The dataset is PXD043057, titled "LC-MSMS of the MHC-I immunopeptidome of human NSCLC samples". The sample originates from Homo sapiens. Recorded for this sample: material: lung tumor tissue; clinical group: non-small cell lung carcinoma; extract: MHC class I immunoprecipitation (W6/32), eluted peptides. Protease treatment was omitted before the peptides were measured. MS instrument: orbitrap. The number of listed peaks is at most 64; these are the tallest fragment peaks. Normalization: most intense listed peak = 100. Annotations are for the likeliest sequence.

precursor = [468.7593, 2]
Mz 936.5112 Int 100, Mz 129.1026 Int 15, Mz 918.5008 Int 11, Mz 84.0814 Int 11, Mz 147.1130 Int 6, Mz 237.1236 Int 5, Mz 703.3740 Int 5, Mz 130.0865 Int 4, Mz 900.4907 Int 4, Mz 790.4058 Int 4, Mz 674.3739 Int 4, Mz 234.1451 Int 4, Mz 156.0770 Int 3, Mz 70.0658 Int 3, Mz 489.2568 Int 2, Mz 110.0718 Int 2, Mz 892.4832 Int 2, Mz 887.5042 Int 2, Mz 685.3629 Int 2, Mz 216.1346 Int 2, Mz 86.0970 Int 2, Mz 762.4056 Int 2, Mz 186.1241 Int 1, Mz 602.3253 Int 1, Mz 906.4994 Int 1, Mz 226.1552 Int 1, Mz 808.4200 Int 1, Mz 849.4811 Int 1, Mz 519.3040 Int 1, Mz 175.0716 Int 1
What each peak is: y1+ (147.1130), y2+ (234.1451), y8+ (849.4811), b2+ (175.0716), b6+ (602.3253), b7+ (703.3740), b8+ (790.4058), y1-H2O+ (129.1026), y1-NH3+ (130.0865), y2-H2O+ (216.1346), b7-H2O+ (685.3629), p+ (936.5112), immonium K-NH3 (84.0814), immonium L/I (86.0970)
Suggested sequence: SSLRASTSK - 99%
Monoisotopic mass: 935.5036 Da
Mass error: +0.5 ppm
Bond coverage: 5 of 8
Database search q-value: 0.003
Source protein: Small ribosomal subunit protein eS6 (RPS6, P62753)